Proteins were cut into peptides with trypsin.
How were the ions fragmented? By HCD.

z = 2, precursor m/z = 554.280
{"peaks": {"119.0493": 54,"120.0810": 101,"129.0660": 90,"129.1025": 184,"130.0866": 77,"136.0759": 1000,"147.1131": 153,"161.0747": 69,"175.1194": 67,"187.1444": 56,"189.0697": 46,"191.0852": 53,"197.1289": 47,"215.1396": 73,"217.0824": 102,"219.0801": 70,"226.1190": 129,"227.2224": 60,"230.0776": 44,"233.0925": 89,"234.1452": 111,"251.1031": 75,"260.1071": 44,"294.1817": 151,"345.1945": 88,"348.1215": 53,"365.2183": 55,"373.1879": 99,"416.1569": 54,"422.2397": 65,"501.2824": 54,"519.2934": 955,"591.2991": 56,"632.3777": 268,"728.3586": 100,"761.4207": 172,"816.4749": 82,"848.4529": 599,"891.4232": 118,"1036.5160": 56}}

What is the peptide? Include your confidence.
AGMSELPGAFK
Reliability: firm

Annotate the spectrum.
[(120.08, "imm. F"), (129.07, "b2"), (129.10, "y1-H2O"), (130.09, "y1-NH3"), (147.11, "y1"), (161.07, "internal GM-CO"), (189.07, "internal GM"), (191.09, "internal MS-CO"), (217.08, "internal SE"), (219.08, "internal MS"), (226.12, "internal PGA"), (260.11, "b3"), (294.18, "y2"), (348.12, "internal MSE"), (365.22, "y3"), (373.19, "internal PGAF"), (422.24, "y4"), (519.29, "y5"), (632.38, "y6"), (761.42, "y7"), (848.45, "y8"), (1036.52, "y10")]